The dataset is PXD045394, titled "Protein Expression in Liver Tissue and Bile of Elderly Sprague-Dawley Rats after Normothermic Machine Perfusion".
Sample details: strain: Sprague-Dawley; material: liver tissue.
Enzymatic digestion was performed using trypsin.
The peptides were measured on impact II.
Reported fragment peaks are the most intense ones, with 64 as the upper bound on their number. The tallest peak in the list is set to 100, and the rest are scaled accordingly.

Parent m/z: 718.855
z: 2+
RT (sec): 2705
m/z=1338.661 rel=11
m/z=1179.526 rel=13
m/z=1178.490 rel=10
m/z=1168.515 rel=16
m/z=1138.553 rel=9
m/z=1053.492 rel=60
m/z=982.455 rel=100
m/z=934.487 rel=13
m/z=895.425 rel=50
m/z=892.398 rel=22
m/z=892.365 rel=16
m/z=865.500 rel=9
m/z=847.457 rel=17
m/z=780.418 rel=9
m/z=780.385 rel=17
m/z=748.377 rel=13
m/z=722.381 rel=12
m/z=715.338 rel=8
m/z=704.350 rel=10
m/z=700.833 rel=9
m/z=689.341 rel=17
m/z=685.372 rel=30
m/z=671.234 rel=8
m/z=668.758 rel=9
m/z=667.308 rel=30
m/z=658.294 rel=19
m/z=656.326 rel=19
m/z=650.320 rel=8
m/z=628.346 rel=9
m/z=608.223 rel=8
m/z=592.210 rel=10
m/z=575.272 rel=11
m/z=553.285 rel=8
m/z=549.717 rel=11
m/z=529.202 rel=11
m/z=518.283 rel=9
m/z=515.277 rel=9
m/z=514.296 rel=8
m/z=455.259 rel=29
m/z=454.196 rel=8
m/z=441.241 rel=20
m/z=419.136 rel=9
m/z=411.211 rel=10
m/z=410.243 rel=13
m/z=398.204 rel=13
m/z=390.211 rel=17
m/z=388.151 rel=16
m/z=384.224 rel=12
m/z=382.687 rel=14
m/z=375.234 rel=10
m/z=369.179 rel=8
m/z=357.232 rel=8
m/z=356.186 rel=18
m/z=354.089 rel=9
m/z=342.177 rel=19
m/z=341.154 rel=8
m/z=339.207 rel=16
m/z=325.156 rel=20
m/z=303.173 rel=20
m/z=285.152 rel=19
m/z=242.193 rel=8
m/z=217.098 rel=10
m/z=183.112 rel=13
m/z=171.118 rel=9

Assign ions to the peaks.
303.17: y3 +AGR, 390.21: y4 +S, 667.31: y6 +NY, 780.39: y7 +I, 895.43: y8 +D, 982.46: y9 +S, 1053.49: y10 +A, 384.22: b4, 455.26: b5 +A, 575.27: y11-H2O(2+), 285.15: GIN internal

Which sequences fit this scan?
VGINASDINYSAGR
Assignment confidence: 99%

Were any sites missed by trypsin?
None were missed.

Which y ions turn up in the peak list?
y3, y4, y6, y7, y8, y9 and y10.

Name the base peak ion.
m/z 982.455 is identified as y9, representing the last 9 residues (SDINYSAGR), charge 1+.